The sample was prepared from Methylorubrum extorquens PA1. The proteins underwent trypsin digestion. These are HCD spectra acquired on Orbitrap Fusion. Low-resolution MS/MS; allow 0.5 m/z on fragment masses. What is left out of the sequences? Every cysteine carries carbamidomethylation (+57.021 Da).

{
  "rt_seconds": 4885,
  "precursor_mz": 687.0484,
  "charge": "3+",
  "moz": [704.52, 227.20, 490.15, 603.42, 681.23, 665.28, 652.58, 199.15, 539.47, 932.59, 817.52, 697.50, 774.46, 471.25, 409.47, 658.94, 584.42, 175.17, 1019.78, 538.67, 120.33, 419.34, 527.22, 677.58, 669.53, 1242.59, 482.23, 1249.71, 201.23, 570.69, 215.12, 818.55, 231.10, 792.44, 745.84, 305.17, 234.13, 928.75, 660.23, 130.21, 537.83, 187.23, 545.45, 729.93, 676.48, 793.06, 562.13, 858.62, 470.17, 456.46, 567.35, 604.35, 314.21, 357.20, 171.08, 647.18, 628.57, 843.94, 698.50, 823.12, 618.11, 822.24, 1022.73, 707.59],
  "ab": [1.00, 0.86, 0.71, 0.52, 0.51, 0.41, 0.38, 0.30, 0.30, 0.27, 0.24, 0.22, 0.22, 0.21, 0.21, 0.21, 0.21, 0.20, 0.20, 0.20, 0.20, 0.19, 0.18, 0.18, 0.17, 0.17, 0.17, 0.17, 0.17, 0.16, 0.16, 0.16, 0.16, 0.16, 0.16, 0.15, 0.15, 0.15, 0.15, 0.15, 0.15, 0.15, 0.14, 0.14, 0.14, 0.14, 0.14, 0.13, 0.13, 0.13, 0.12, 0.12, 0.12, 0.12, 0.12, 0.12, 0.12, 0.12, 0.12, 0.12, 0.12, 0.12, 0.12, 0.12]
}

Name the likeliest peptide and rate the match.
ILLSGVGGITESDITLANASK
Estimated probability: 99%

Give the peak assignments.
704.52 y7+
227.20 b2+
490.15 y5+
603.42 y6+
681.23 parent-H2O+++
199.15 a2+
932.59 y9+
817.52 y8+
697.50 b8+
419.34 y4+
669.53 a8+ or b14-H2O++
1249.71 y12+
818.55 y8+ isotope
305.17 y3+
234.13 y2+
456.46 b10++
604.35 y6+ isotope
698.50 b8+ isotope

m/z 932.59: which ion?
m/z 932.59 represents y9+, namely the last 9 residues (DITLANASK), charge 1+.